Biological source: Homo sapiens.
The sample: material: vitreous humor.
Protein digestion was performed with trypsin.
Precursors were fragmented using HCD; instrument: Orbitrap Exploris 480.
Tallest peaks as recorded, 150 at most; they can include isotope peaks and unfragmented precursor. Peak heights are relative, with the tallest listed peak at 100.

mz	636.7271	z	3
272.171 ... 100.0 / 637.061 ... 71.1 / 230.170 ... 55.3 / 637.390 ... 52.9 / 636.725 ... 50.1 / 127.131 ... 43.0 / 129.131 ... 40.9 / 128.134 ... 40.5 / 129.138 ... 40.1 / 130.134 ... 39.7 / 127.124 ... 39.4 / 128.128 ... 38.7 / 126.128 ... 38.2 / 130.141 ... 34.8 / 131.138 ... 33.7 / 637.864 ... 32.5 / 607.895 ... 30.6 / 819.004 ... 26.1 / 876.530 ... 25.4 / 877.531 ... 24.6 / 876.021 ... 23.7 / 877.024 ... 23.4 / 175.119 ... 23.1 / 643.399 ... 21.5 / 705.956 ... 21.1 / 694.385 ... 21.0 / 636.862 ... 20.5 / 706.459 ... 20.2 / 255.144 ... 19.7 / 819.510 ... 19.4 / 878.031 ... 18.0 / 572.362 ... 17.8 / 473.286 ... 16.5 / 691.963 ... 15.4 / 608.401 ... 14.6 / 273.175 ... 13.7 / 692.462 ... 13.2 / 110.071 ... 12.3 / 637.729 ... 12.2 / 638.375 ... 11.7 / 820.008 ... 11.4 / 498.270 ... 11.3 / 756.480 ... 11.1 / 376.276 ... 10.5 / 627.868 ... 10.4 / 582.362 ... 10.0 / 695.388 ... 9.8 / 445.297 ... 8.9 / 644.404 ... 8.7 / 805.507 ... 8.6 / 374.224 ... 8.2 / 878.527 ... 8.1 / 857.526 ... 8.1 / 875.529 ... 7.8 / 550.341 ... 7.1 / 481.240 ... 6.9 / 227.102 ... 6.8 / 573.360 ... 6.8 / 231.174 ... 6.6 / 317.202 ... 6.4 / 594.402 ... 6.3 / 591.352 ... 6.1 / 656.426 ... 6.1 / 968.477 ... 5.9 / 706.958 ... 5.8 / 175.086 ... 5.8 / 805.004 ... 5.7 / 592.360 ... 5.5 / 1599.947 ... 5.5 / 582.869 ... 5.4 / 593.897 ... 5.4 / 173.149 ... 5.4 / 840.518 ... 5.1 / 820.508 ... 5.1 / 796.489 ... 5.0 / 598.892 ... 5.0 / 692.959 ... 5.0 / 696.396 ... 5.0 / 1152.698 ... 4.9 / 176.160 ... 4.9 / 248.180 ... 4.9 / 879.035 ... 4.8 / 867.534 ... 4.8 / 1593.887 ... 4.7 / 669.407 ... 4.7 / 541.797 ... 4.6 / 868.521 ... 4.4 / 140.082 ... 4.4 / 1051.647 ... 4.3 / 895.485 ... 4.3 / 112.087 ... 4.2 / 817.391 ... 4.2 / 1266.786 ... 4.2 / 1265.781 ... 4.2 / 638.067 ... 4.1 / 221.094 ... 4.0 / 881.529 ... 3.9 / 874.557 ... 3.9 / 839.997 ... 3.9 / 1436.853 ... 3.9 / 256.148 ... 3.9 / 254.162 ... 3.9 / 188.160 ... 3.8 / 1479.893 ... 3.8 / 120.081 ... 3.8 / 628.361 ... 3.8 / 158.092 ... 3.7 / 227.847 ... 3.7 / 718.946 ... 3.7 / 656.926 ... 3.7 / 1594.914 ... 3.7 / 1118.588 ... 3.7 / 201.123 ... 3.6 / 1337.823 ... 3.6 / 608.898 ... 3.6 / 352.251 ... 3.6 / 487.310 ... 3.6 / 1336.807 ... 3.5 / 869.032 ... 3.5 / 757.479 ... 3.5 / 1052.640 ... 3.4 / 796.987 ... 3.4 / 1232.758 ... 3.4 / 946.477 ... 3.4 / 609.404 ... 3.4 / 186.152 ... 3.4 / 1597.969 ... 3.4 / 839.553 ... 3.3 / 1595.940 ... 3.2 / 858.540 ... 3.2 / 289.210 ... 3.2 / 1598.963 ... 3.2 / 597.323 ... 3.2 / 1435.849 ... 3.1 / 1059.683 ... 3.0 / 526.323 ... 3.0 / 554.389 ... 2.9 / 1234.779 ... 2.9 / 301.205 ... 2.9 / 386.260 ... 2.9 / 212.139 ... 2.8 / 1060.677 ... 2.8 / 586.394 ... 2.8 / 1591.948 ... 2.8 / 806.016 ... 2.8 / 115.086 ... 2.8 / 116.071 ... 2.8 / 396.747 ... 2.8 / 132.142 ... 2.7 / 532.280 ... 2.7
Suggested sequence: [TMT6plex]-SGVVALTK[TMT6plex]PVPEPR
Match confidence: confident, 99%
Elemental formula: C81[13C]8H152N20[15N]2O23
Calculated mass: 1907.1610 Da
Mass error: -0.8 ppm
Cleavages seen: 12 of 13
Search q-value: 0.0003
Protein: Isoform C of Fibulin-1 (FBLN1, P23142-4)
Protein's organism: Homo sapiens
Stretches of unproven order: P11-E12
What each peak is:
* 112.087 = immonium R-NH3
* 126.128 = reporter ion
* 127.124 = reporter ion
* 127.131 = reporter ion
* 128.128 = reporter ion
* 128.134 = reporter ion
* 129.131 = reporter ion
* 129.138 = reporter ion
* 130.134 = reporter ion
* 130.141 = reporter ion
* 131.138 = reporter ion
* 132.142 = reporter ion isotope
* 158.092 = y1-NH3
* 175.119 = y1
* 227.102 = int(PE)
* 230.170 = whole tag
* 231.174 = whole tag isotope
* 254.162 = y2-H2O
* 255.144 = y2-NH3
* 256.148 = y2-NH3 isotope
* 272.171 = y2
* 273.175 = y2 isotope
* 289.210 = a1
* 317.202 = b1
* 374.224 = b2
* 445.297 = a3
* 473.286 = b3
* 481.240 = y4-NH3
* 498.270 = y4
* 526.323 = y7++
* 554.389 = int(K[TMT6plex]PV)
* 572.362 = b4
* 573.360 = b4 isotope
* 598.892 = b8-H2O++
* 607.895 = b8++
* 608.401 = b8++ isotope
* 608.898 = b8++ 2nd isotope
* 609.404 = b8++ 3rd isotope
* 636.725 = p+++
* 637.061 = p+++ isotope
* 637.390 = p+++ 2nd isotope
* 637.729 = p+++ 3rd isotope
* 643.399 = b5
* 644.404 = b5 isotope
* 656.426 = b9++
* 656.926 = b9++ isotope
* 694.385 = y6
* 695.388 = y6 isotope
* 696.396 = y6 2nd isotope
* 705.956 = b10++
* 706.459 = b10++ isotope
* 706.958 = b10++ 2nd isotope
* 756.480 = b6
* 757.479 = b6 isotope
* 796.489 = y13++
* 796.987 = y13++ isotope
* 819.004 = b12++
* 819.510 = b12++ isotope
* 820.008 = b12++ 2nd isotope
* 820.508 = b12++ 3rd isotope
* 857.526 = b7
* 867.534 = b13++
* 1051.647 = y7
* 1152.698 = y8
* 1265.781 = y9
* 1266.786 = y9 isotope
* 1336.807 = y10
* 1591.948 = y13